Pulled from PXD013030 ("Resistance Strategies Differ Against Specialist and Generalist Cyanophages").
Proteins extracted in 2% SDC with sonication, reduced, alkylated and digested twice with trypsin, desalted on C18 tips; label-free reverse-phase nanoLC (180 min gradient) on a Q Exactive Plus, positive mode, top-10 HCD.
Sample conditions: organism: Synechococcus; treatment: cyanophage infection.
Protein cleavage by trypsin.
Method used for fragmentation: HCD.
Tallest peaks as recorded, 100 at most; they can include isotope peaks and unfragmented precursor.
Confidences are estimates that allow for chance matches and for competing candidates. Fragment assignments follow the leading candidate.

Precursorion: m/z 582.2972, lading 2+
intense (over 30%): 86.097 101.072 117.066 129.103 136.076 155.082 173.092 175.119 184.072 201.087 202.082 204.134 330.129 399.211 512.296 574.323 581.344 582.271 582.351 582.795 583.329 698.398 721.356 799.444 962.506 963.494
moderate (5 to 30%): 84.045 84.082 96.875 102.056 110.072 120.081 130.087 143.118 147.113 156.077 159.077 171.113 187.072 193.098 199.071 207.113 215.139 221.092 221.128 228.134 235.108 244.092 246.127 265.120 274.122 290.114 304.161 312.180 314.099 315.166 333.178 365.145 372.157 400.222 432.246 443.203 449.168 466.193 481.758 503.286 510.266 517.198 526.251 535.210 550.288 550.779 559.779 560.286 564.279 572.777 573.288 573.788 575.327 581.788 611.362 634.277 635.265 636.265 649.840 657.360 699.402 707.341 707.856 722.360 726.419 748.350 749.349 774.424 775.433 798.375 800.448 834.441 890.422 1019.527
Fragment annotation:
y1 175.119
y2 312.180
y3 399.211
y4 512.296
y5 611.362
y6 698.398
y7 799.444
y7++ 400.222
y8 962.506
y8++ 481.758
y9 1019.527
y9++ 510.266
b2 202.082
b3 365.145
b4 466.193
b2-H2O 184.072
b5-H2O 535.210
a1 117.066
p-H2O++ 573.288
internal-GY-CO 193.098
internal-GY 221.092
internal-YT 265.120
L/I immonium 86.097
H immonium 110.072
Y immonium 136.076
p-H2O++ iso1 573.788
y6 iso1 699.402
y7 iso1 800.448
Proposed peptides:
* [Carbamidomethyl]-SGYTSVISHR [probable, 90%]
Modifications: carbamidomethylation on the N-terminus | Chemical formula: C49H78N16O17 | Monoisotopic mass: 1162.5731 Da | Precursor error: +5.8 ppm | Intensity explained: 38% | Bonds covered: 9 of 9 | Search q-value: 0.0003 | Measured neutral mass: 1162.580 Da